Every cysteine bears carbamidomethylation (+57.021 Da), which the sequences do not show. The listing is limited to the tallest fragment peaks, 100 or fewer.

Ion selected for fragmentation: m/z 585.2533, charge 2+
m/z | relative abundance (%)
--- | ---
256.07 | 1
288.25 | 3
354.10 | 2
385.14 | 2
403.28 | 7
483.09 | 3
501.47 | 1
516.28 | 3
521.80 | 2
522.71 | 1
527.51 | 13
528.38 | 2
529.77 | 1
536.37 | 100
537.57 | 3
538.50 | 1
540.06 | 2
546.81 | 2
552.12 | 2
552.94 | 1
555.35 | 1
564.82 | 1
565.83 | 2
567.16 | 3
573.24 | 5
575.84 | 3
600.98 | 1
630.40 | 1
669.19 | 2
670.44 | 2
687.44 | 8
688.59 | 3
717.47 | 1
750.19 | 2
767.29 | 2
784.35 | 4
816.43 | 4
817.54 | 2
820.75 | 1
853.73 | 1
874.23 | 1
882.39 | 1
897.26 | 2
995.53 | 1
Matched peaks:
b(2)-H3PO4: 256.07
y(2): 288.25
b(2): 354.10
b(3)-H3PO4: 385.14
y(3): 403.28
b(3): 483.09
y(4): 516.28
parent-H3PO4²⁺: 536.37
b(4): 540.06
y(6): 687.44
y(6) isotope: 688.59
b(6): 767.29
b(7)-H3PO4: 784.35
y(7): 816.43
y(7) isotope: 817.54
Best hit: S[+79.9663]WEGNLDIR [99%]
Precursor mass error: +0.5 ppm
Explained intensity: 70%
Observed mass: 1168.492 Da
Order taken from the database: S1-W2, I8-R9

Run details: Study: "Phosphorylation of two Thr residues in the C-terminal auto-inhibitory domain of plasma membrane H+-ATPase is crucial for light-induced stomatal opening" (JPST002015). Organism(s): Arabidopsis thaliana. Sample details: material: guard cell protoplasts; extract: phosphopeptides (HAMMOC enrichment). Digestion was done with trypsin. Run on LTQ Orbitrap. Fragments were measured at unit resolution, so match them within 0.5 m/z.